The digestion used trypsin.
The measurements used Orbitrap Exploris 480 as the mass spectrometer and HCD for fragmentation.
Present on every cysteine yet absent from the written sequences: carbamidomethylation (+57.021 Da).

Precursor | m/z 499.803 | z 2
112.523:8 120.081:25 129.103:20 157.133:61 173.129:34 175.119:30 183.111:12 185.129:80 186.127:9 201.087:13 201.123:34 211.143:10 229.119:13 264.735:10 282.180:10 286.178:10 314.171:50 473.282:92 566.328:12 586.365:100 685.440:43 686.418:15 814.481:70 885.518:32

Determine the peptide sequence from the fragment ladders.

The precursor ion at m/z 499.803 carries charge 2+, so its neutral mass is 997.591 Da.

The y series goes from the C-terminus, and its starting value is water plus a proton (19.018):
y1 175.119: +156.101 = R
y ion 473.282: +298.163 = an unassigned stretch
y ion 586.365: +113.083 = L/I
y ion 685.440: +99.075 = V
y ion 814.481: +129.041 = E
y ion 885.518: +71.037 = A
MH+ - last y ion: 113.08 = L/I

b series from the N-terminal end, starting value H+ (1.007):
b2 185.129: +184.122 = perhaps A + L/I (order unknown)
b3 314.171: +129.042 = E

These steps get as far as LAEVL[298.163]R, leaving the gaps open. Read L as L or I.

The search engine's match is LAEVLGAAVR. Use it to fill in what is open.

Gap 298.163 -> GAAV (298.164)
The whole peptide comes to 997.592 Da, against 997.591 measured.

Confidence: near certain
Peaks accounted for:
157.133 → a2
175.119 → y1
185.129 → b2
201.087 → AE internal
201.123 → EV-CO internal
229.119 → EV internal
286.178 → a3
314.171 → b3
473.282 → y5
586.365 → y6
685.440 → y7
814.481 → y8
885.518 → y9